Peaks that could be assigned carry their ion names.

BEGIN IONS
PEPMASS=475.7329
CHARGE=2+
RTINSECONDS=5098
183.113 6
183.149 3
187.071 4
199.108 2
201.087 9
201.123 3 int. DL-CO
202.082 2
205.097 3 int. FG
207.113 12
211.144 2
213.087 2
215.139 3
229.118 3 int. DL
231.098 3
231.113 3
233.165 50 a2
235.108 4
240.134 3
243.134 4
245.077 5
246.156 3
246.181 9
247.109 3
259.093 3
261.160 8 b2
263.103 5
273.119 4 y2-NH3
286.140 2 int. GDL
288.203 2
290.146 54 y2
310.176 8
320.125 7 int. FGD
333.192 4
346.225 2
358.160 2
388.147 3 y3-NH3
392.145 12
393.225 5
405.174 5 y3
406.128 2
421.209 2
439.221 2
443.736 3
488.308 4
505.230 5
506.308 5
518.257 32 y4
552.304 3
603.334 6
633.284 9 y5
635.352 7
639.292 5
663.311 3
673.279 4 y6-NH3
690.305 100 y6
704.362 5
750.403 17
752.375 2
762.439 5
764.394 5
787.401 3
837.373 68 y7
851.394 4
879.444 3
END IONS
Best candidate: IFGDLDDR - 99%
Formula: C41H63N11O15
Calculated mass: 949.4505 Da
Share of listed intensity explained: 62%
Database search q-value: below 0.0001
Protein: Polysulfide reductase, subunit B, putative (CT0495, Q8KF37)
Location: 161-168
Taxon: Chlorobaculum tepidum
Neutral mass: 949.451 Da
Order not fixed by the main ion series: D7-R8

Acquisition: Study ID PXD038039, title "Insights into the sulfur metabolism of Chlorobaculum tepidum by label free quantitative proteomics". The sample analysed here came from Chlorobaculum tepidum TLS. Experimental condition: material: whole cell lysate; time: 40 hours post incubation. The protease here was trypsin. Fragmentation was carried out by HCD.